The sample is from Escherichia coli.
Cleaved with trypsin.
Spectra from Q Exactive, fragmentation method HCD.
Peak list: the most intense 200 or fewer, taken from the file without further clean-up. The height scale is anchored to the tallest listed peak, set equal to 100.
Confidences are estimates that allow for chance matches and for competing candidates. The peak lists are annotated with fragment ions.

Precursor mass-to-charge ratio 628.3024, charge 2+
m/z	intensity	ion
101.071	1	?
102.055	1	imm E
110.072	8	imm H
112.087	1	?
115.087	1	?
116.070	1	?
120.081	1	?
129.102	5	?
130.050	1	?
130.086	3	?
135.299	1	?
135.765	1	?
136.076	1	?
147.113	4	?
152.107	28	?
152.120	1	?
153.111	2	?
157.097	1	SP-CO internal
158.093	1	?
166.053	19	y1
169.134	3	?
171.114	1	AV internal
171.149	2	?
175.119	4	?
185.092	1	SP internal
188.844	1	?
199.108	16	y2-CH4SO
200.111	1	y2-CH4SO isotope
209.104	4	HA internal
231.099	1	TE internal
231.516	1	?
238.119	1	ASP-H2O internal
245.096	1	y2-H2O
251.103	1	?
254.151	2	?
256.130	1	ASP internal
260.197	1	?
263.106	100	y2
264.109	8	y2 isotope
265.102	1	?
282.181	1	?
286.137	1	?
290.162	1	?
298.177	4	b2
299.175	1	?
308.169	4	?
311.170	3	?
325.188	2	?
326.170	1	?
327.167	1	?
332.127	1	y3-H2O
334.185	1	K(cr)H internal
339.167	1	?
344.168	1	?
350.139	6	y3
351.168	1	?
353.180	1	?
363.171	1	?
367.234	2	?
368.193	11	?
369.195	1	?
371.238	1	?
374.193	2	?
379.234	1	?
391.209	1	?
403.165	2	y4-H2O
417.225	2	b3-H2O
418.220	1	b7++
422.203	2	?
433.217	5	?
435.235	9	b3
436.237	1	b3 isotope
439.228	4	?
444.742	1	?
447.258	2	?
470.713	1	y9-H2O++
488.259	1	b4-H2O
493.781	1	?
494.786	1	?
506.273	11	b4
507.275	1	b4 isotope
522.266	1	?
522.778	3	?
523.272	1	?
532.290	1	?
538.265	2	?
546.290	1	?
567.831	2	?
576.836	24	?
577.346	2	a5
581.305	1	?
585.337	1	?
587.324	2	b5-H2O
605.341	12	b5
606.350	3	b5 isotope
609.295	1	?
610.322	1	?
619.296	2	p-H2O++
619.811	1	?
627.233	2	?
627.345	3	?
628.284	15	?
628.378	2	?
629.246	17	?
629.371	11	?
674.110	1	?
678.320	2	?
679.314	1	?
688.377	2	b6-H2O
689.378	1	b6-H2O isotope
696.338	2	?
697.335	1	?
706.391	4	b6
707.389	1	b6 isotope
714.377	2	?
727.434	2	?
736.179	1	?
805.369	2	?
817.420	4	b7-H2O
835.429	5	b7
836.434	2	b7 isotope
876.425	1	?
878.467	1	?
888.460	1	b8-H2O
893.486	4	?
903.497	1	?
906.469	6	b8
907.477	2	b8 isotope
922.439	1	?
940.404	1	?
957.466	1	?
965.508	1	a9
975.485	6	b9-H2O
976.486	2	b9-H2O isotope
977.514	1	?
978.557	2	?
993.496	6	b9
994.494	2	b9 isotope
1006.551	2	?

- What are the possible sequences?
  TK(cr)HAVTEASPM(ox), probable